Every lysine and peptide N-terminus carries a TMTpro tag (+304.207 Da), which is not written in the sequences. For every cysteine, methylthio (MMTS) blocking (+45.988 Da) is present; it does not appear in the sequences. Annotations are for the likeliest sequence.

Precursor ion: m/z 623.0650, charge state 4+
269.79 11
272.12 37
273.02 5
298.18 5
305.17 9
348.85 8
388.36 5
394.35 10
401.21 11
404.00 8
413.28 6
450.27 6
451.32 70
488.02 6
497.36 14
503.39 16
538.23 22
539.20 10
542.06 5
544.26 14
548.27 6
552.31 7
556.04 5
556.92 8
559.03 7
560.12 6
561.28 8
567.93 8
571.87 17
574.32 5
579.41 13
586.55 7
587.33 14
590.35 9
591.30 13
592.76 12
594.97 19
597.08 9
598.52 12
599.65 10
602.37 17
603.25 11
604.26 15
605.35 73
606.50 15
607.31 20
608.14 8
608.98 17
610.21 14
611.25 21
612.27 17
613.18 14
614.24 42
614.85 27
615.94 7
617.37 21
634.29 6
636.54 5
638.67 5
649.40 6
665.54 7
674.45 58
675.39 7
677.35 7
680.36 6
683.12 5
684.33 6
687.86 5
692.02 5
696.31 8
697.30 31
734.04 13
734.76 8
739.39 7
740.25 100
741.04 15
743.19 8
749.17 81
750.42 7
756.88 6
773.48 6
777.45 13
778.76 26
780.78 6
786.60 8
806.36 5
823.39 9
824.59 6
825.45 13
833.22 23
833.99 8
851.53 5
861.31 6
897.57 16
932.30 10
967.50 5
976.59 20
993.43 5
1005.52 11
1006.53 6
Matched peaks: 272.12 [y2], 348.85 [y6++], 401.21 [y3], 497.36 [y9++], 538.23 [y4], 539.20 [y4 13C], 571.87 [b8++], 590.35 [b3], 591.30 [y5-H2O], 605.35 [y16+++], 674.45 [y12++], 677.35 [b4], 684.33 [b10++], 696.31 [y6], 697.30 [b17+++], 743.19 [y13++], 749.17 [b11++], 806.36 [b5], 825.45 [y7], 897.57 [b14++], 976.59 [b16++], 993.43 [y9], 1005.52 [b7], 1006.53 [b7 13C]
Peptide call: LTASEQAHPQEPAESAHEPR [0.99]
Theoretical neutral mass: 2488.2267 Da | Error: +1.7 ppm | Bonds covered: 12 of 19 | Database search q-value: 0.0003 | Order not shown by the fragments: L1-A3, Q6-A7, P9-Q10, P12-A13, S15-A16, P19-R20

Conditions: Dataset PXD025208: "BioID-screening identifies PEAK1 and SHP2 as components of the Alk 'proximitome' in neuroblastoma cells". The analysed material came from Homo sapiens. Sample details: strain: neuroblastoma cell line expressing inducible ALK-BirA*; material: cells; extract: streptavidin pull-down of biotinylated proteins. Digest: trypsin. Setup: Orbitrap Fusion Lumos, CID. Fragments were measured at unit resolution, so match them within 0.5 m/z.